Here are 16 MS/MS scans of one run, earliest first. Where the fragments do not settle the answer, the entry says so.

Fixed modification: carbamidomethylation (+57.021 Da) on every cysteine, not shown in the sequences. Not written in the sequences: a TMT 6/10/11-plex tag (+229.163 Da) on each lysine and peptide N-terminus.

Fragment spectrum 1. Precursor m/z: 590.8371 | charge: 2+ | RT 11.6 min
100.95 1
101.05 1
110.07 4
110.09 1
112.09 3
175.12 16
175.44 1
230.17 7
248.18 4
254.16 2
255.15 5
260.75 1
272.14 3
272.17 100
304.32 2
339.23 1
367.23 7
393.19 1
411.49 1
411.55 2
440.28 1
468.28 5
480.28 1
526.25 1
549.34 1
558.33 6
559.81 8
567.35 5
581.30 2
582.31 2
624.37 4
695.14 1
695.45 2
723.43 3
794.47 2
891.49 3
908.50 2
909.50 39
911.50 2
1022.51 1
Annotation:
Imm-H	110.07
Imm-R-17	112.09
y1	175.12
whole tag	230.17
y2-18	254.16
y2-17	255.15
y2	272.17
a1	339.23
b1	367.23
a2	440.28
b2	468.28
b3-18	549.34
b3	567.35
b4	624.37
b5	723.43
b6	794.47
b7-18	891.49
b7	909.50
First choice: HTVGVADPR (very high)
Monoisotopic mass: 1179.6563 Da; Stretches of unproven order: none

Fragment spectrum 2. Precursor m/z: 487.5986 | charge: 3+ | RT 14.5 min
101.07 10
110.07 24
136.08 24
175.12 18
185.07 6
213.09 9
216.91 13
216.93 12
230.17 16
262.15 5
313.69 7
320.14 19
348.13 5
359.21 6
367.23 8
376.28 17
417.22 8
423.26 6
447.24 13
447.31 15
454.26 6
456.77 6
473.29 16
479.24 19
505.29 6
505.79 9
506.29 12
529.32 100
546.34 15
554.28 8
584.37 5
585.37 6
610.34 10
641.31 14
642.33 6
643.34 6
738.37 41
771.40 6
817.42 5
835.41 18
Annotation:
Imm-H	110.07
y1	175.12
whole tag	230.17
b1	359.21
y4	417.22
b3	529.32
y5	554.28
y6	641.31
y7	738.37
y8	835.41
First choice: ELGPPPSHNAGR (very high)
Monoisotopic mass: 1459.7735 Da; From protein: Solute carrier family 41 member (Slc41a3, A0A8I6A7H0); Stretches of unproven order: L2-G3, N9-G11

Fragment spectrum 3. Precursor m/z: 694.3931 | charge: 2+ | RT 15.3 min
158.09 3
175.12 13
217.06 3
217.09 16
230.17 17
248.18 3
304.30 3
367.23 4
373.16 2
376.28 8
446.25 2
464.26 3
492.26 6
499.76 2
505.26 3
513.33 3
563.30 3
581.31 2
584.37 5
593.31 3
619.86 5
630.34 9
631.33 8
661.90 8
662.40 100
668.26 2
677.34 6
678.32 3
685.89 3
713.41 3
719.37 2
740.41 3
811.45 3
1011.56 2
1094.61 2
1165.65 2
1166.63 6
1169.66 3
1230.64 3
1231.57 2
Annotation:
y1	376.28
b2	505.26
y2	513.33
y3	584.37
p-17^2	685.89
y4	713.41
b5-64	740.41
b6-64	811.45
y7	1011.56
First choice: M[Oxidation]QGLEAHK (high)
Monoisotopic mass: 1386.7695 Da; From protein: Tricarboxylate transport protein, mitochondrial (Slc25a1, P32089); Stretches of unproven order: G3-L4

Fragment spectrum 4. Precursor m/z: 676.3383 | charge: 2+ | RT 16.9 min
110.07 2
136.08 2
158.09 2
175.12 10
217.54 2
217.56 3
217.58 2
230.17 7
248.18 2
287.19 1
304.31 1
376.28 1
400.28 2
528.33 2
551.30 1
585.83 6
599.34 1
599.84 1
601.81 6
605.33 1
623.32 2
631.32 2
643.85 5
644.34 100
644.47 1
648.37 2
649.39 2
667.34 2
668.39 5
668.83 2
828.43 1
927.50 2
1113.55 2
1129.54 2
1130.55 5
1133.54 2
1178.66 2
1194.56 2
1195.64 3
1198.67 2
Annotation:
y1-17	158.09
y1	175.12
whole tag	230.17
b1	287.19
b2	400.28
b3	528.33
p-64^2	644.34
p-18^2	667.34
b5-64	668.39
b6-64	828.43
b7-64	927.50
First choice: GLQGM[Oxidation]CVGER (high)
Monoisotopic mass: 1350.6587 Da; Stretches of unproven order: G4-E9

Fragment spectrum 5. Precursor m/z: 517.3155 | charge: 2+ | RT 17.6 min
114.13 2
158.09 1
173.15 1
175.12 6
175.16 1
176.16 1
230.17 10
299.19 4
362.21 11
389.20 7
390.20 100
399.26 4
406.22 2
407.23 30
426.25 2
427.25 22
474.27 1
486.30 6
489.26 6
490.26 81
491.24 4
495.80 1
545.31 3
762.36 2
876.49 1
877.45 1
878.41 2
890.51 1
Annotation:
y1-17	158.09
y1	175.12
whole tag	230.17
First choice: STQITVR (low)

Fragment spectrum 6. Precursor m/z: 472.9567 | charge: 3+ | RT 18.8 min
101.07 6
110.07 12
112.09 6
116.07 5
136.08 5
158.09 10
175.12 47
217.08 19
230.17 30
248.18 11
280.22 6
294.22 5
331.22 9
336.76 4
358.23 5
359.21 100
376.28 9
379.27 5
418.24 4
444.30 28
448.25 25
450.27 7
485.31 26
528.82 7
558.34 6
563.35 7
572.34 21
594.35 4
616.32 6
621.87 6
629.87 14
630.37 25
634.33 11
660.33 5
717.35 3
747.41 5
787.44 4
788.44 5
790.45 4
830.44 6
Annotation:
Imm-R-17	112.09
y1-17	158.09
y1	175.12
whole tag	230.17
b1^2	294.22
b3^2	379.27
y4	448.25
b5^2	485.31
b6^2	528.82
b7-18^2	563.35
b7^2	572.34
b8^2	621.87
y6	660.33
y7	717.35
y8	830.44
First choice: KLGPDSSVR (very high)
Monoisotopic mass: 1415.8502 Da; Stretches of unproven order: P4-D5

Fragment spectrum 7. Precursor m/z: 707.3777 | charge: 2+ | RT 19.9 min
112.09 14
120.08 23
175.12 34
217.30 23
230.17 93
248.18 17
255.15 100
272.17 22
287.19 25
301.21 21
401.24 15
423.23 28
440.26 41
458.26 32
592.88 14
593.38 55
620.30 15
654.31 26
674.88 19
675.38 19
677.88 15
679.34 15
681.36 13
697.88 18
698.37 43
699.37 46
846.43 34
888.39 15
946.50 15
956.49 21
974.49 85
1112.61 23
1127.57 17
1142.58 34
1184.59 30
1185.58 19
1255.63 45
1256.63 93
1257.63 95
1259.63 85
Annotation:
Imm-R-17	112.09
Imm-F	120.08
y1	175.12
whole tag	230.17
y2-17	255.15
y2	272.17
b1	287.19
b3	401.24
y4-17	423.23
y4	440.26
b4	458.26
b7-18	681.36
p-18^2	698.37
b7	699.37
b8	846.43
y9	956.49
b9	974.49
y12	1127.57
b11	1142.58
First choice: GGGGPGSFQPAPR (very high)
Monoisotopic mass: 1412.7364 Da; Stretches of unproven order: P5-S7, P10-A11

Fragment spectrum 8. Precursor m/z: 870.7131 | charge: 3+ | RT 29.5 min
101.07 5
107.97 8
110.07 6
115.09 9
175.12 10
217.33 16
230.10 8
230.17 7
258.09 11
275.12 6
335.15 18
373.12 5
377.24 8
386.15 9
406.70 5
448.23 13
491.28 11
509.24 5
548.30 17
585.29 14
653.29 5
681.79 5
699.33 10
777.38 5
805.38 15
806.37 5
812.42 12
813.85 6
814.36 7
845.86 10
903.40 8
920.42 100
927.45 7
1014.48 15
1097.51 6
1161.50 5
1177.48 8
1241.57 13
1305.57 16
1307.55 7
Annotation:
Imm-Q	101.07
Imm-H	110.07
y1	175.12
int. PC-28	230.10
whole tag	230.17
int. PC	258.09
y2	335.15
int. PCD	373.12
b1	377.24
int. PCQ	386.15
y3	448.23
b2	491.28
b3	548.30
y4	585.29
y11^2	653.29
y5	699.33
b5	805.38
y6	812.42
y14-64^2	813.85
y14-64^2 iso1	814.36
y14^2	845.86
b6-17	903.40
b6	920.42
y7	927.45
y8	1014.48
y9	1161.50
y11-64	1241.57
b9	1305.57
First choice: FNGPCDPCQGSM[Oxidation]SDLNHICR (very high)
Monoisotopic mass: 2609.1082 Da; From protein: Agrin (Agrn, P25304); Stretches of unproven order: P4-C5, P7-Q9, G10-S11

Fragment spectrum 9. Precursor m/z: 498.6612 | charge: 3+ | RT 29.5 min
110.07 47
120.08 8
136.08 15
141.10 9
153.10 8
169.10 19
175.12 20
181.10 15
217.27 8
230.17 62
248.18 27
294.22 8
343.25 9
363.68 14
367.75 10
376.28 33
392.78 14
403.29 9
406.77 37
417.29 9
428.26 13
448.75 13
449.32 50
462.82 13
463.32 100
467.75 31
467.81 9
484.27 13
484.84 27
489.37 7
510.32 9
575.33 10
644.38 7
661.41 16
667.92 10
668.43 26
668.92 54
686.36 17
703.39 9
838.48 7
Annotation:
Imm-F	120.08
whole tag	230.17
b1^2	294.22
b2^2	367.75
y1	376.28
b3^2	417.29
b5^2	510.32
y4-17	644.38
y4	661.41
First choice: KFVGEVK (high)
Monoisotopic mass: 1492.9586 Da; Stretches of unproven order: G4-E5

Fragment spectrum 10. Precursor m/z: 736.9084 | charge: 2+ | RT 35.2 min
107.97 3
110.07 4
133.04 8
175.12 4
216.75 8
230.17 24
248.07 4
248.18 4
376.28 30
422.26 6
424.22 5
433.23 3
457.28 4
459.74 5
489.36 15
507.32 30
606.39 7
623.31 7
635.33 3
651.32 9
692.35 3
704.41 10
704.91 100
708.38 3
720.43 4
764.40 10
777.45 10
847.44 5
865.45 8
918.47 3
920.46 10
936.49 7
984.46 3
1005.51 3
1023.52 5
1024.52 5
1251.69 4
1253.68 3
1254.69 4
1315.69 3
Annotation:
whole tag	230.17
y1	376.28
y2	489.36
b4-64	692.35
p-64^2	704.91
b6-64	920.46
b6	984.46
First choice: M[Oxidation]YSEIDIK (high)
Monoisotopic mass: 1471.7998 Da; From protein: 116 kDa U5 small nuclear ribonucleoprotein component (Eftud2, F1LM66); Stretches of unproven order: M1-D6

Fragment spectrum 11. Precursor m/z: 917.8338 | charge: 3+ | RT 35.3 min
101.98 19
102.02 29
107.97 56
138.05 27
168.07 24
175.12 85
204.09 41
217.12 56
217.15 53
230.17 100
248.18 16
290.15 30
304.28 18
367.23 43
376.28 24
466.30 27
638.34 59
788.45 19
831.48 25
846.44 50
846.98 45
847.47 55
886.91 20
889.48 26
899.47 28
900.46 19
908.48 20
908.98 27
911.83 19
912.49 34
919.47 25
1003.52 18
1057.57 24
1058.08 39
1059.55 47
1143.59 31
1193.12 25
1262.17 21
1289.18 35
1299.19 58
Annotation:
y1	175.12
whole tag	230.17
y2	290.15
b1	367.23
b2	466.30
b4	638.34
b13^2	846.98
b13^2 iso1	847.47
p-18^3	911.83
y19^2	1057.57
b18-18^2	1058.08
y10	1059.55
y21^2	1143.59
y22^2	1193.12
b22^2	1289.18
First choice: HVGDLGNVAAGKDGVANVSIEDR (high)
Monoisotopic mass: 2750.4717 Da; Stretches of unproven order: G3-D4, L5-D13, G14-E21

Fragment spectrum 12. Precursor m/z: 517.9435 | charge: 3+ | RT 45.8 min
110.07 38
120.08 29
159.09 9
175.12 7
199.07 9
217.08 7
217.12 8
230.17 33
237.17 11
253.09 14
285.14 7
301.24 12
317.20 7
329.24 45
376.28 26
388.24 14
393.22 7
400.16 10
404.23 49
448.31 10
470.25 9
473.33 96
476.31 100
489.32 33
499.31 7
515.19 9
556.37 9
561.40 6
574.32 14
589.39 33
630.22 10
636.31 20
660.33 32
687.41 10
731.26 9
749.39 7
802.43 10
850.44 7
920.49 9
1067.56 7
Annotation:
Imm-F	120.08
Imm-W	159.09
y1	175.12
whole tag	230.17
b1	317.20
b2	388.24
y3	393.22
b3	574.32
y5	636.31
y6	749.39
y7	850.44
First choice: SAWQTLNEFAR (very high)
Monoisotopic mass: 1550.8044 Da; From protein: SEC23-interacting protein (Sec23ip, A6IA18); Stretches of unproven order: N7-E8, F9-A10

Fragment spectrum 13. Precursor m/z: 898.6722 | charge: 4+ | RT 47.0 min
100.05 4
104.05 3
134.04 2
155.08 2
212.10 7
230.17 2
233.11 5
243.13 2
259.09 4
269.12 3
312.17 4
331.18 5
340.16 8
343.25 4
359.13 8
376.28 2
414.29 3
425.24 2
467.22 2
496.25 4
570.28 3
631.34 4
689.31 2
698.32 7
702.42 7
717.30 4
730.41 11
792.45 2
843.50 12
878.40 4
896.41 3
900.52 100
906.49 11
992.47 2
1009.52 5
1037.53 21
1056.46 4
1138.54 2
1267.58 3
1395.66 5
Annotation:
Imm-M	104.05
y1	134.04
whole tag	230.17
y2	233.11
b1	343.25
b5	792.45
b7	906.49
b8	1037.53
b12	1395.66
First choice: LYQSAGGMPGGM[Oxidation]PGGFPGGGAPPSGGASSGPTIEEVD (low)

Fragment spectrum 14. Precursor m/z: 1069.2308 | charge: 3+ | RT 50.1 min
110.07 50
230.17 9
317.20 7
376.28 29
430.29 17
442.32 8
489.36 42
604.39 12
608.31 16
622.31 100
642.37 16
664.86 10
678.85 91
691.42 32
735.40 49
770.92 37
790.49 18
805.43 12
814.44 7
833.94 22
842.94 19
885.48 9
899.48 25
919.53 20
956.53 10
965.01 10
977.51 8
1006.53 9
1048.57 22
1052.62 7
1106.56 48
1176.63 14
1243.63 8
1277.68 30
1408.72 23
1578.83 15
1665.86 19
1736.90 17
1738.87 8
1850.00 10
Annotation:
Imm-H	110.07
whole tag	230.17
b1	317.20
y1	376.28
b2	430.29
y2	489.36
y3	604.39
b9^2	622.31
b4	642.37
b10^2	678.85
y4	691.42
b11^2	735.40
b12^2	770.92
y5	790.49
b13-18^2	805.43
b13^2	814.44
b14-18^2	833.94
b14^2	842.94
b15^2	899.48
y6	919.53
b16^2	965.01
b7	977.51
b17-18^2	1006.53
y7	1048.57
b8	1106.56
y8	1176.63
y9	1277.68
y10	1408.72
y12	1578.83
y13	1665.86
y14	1736.90
y15	1850.00
First choice: SIPDTYAEHLIASGLMTQEEVSDIK (very high)
Monoisotopic mass: 3204.6630 Da; From protein: 2-oxoadipate dehydrogenase complex component E1 (Dhtkd1, Q4KLP0); Stretches of unproven order: P3-D4, T5-A7

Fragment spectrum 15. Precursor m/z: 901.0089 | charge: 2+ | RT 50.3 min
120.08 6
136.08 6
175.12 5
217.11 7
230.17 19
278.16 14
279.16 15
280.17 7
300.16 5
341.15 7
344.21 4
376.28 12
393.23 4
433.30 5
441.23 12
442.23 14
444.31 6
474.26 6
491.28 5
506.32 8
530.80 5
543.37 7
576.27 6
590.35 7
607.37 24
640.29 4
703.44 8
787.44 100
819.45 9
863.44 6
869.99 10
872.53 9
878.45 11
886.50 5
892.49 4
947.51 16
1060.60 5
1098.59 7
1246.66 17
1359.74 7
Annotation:
Imm-F	120.08
y1	175.12
whole tag	230.17
b1	344.21
b2-17	474.26
b2	491.28
b3	590.35
b4	703.44
y7	886.50
p-17^2	892.49
y9	1098.59
First choice: NFVLPDEIIQEVR (high)
Monoisotopic mass: 1799.9984 Da; From protein: RCG38412, isoform CRA_f (Mrgbp, A6KM93); Stretches of unproven order: P5-D6, E7-V12

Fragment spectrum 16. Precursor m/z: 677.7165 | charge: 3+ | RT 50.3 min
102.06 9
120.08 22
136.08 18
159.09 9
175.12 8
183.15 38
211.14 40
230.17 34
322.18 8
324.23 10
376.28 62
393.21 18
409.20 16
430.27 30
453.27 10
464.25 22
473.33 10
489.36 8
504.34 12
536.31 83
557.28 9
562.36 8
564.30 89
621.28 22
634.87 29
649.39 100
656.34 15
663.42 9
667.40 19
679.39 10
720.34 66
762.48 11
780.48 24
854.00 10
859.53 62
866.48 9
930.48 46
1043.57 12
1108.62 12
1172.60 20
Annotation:
Imm-E	102.06
int. PL-28	183.15
int. PL	211.14
whole tag	230.17
int. PLL	324.23
y1	376.28
y5^2	430.27
int. PLLE	453.27
y2	536.31
b3	621.28
y3	649.39
b4-64	656.34
b4	720.34
y5	859.53
b6-64	866.48
b6	930.48
b7	1043.57
b8	1172.60
First choice: M[Oxidation]EDVPLLEPLICK (very high)
Monoisotopic mass: 2030.1198 Da; Stretches of unproven order: M1-D3, P5-L6, P9-L10

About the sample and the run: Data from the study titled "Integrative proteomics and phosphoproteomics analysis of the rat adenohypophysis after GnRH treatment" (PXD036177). Source species: Rattus norvegicus. Sample details: material: adenohypophysis; multiplexed conditions: negative control and GnRH (gonadorelin) treated. Enzymatic digestion was performed using trypsin. Acquisition: HCD on Q Exactive HF.